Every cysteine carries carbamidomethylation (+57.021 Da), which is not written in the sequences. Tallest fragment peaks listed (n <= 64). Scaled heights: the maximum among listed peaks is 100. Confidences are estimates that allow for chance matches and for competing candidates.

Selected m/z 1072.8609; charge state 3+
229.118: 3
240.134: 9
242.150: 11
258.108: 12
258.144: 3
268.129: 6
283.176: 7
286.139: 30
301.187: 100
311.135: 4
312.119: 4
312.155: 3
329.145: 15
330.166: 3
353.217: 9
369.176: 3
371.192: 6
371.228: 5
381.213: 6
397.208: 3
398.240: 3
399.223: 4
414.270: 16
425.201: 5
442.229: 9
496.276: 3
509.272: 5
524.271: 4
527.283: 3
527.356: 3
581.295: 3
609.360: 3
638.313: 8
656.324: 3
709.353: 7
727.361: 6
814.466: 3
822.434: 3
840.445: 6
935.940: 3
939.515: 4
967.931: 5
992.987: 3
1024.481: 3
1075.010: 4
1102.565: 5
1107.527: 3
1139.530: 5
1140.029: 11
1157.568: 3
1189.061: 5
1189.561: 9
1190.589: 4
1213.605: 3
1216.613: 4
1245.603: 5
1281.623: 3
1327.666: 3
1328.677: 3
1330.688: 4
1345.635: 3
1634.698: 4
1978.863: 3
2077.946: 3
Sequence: EGVIQEALVETIGCTGMTHSAAM(ox)ASEILPGK
Assignment confidence: leaning
Other contenders: DGIIQEALVETIGCTGMTHSAAM(ox)ASEILPGK, doubtful
Another sequence also explains some of the peaks.
Neutral mass: 3215.561 Da
Peak assignments for the first candidate:
229.118: 3 [VE internal]
240.134: 9 [n/a]
242.150: 11 [IQ internal]
258.108: 12 [QE internal]
258.144: 3 [a3]
268.129: 6 [b3-H2O]
283.176: 7 [y3-H2O]
286.139: 30 [b3]
301.187: 100 [y3]
311.135: 4 [QEA-H2O internal]
312.119: 4 [n/a]
312.155: 3 [VET-H2O internal]
329.145: 15 [QEA internal]
330.166: 3 [VET internal]
353.217: 9 [n/a]
369.176: 3 [n/a]
371.192: 6 [IQE internal]
371.228: 5 [a4]
381.213: 6 [b4-H2O]
397.208: 3 [n/a]
398.240: 3 [GVIQ internal]
399.223: 4 [b4]
414.270: 16 [y4]
425.201: 5 [n/a]
442.229: 9 [IQEA internal]
496.276: 3 [n/a]
509.272: 5 [b5-H2O]
524.271: 4 [n/a]
527.283: 3 [b5]
527.356: 3 [y5]
581.295: 3 [n/a]
609.360: 3 [n/a]
638.313: 8 [b6-H2O]
656.324: 3 [b6]
709.353: 7 [b7-H2O]
727.361: 6 [b7]
814.466: 3 [y8]
822.434: 3 [b8-H2O]
840.445: 6 [b8]
935.940: 3 [n/a]
939.515: 4 [b9]
967.931: 5 [n/a]
992.987: 3 [n/a]
1024.481: 3 [y20 2+]
1075.010: 4 [y21 2+]
1102.565: 5 [n/a]
1107.527: 3 [y22-CH4SO 2+]
1139.530: 5 [y22 2+]
1140.029: 11 [y22 2+ isotope]
1157.568: 3 [n/a]
1189.061: 5 [y23 2+]
1189.561: 9 [y23 2+ isotope]
1190.589: 4 [n/a]
1213.605: 3 [y24-CH4SO 2+]
1216.613: 4 [n/a]
1245.603: 5 [y24 2+]
1281.623: 3 [n/a]
1327.666: 3 [y13]
1328.677: 3 [y13 isotope]
1330.688: 4 [n/a]
1345.635: 3 [n/a]
1634.698: 4 [n/a]
1978.863: 3 [n/a]
2077.946: 3 [n/a]

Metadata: Digestion protease: trypsin. The spectra come from Q Exactive, and fragmentation was by HCD.